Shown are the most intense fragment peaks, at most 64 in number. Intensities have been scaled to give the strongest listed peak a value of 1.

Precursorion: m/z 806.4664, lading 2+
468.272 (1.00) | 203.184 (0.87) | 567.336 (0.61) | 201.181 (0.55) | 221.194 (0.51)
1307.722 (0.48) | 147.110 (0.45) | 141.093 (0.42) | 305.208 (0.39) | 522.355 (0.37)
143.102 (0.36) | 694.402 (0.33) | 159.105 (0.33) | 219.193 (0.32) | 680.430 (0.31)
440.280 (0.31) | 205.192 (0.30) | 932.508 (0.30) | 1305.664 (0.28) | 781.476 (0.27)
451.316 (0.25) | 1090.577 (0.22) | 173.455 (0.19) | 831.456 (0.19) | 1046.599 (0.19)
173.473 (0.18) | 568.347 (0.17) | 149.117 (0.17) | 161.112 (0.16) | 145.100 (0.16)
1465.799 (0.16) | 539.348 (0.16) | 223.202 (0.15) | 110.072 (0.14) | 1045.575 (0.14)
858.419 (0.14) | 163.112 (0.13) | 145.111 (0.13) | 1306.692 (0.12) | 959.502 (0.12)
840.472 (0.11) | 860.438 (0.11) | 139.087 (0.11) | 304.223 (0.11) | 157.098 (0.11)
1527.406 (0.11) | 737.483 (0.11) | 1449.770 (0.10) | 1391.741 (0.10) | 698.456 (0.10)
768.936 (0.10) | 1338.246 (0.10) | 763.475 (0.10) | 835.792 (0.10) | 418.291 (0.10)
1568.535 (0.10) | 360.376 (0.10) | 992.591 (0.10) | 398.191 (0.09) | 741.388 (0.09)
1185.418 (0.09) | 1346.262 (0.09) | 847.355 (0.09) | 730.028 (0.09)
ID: [iTRAQ8plex]-YVITHGDAK[iTRAQ8plex]
Estimated confidence: firm
Elemental formula: C59[13C]14H118N18[15N]2O20 | Monoisotopic mass: 1610.9242 Da | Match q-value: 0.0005 | Neutral mass: 1610.918 Da | Cleavage: one end was not made by the enzyme | Stretches of unproven order: G6-D7
Annotation:
m/z 468.272: b1
m/z 567.336: b2
m/z 522.355: y2
m/z 694.402: y4
m/z 680.430: b3
m/z 440.280: a1
m/z 932.508: y6
m/z 781.476: b4
m/z 451.316: y1
m/z 1090.577: b7
m/z 831.456: y5
m/z 539.348: a2
m/z 110.072: Imm-H
m/z 1045.575: y7
m/z 763.475: b4-H2O

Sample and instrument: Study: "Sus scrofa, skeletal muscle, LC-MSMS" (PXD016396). Sample from Sus scrofa domesticus. Cleavage enzyme: trypsin. Acquired on Orbitrap Fusion with HCD.